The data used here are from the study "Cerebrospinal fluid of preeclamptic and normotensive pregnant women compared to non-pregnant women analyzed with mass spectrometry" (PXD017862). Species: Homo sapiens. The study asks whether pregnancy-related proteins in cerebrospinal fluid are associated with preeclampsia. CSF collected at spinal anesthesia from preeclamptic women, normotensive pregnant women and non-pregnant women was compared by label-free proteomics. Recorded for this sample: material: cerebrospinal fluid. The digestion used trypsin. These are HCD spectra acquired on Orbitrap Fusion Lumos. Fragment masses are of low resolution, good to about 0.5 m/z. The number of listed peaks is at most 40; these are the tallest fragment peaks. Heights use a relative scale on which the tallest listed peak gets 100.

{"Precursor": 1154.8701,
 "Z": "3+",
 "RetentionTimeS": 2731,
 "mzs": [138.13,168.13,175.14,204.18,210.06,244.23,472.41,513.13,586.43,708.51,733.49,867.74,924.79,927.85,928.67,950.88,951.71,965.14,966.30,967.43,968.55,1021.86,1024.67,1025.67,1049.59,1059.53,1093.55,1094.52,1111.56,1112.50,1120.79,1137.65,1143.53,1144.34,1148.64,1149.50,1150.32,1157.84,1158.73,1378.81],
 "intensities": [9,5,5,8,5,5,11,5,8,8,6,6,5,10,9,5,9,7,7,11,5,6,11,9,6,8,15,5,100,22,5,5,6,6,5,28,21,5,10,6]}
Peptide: GLTEGLHGFHVHEFGDNTAGCTSAGPHFNPLSR - 90%
Elemental formula: C151H220N46O47S | Theoretical neutral mass: 3461.5960 Da | Precursor error: -2.2 ppm | Share of listed intensity explained: 27% | Cleavages seen: 14 of 32 | From protein: Superoxide dismutase [Cu-Zn] (SOD1, P00441) | Residues: 38-70 | Species: Homo sapiens | Precursor neutral mass: 3461.588 Da | Order taken from the database: G1-E4, G5-L6, G8-H10, H12-F14, G15-D16, T18-A24, P26-H27, P30-S32
Identified fragments: y1 at 175.14, y4 at 472.41, y9(2+) at 513.13, y5 at 586.43, b7 at 708.51, y6 at 733.49, b16(2+) at 867.74, b17(2+) at 924.79, y19(2+) at 951.71, y27(3+) at 965.14, y8 at 967.43, y8 isotope at 968.55, y29(3+) at 1021.86, y9 at 1024.67, b10 at 1049.59, b11 at 1148.64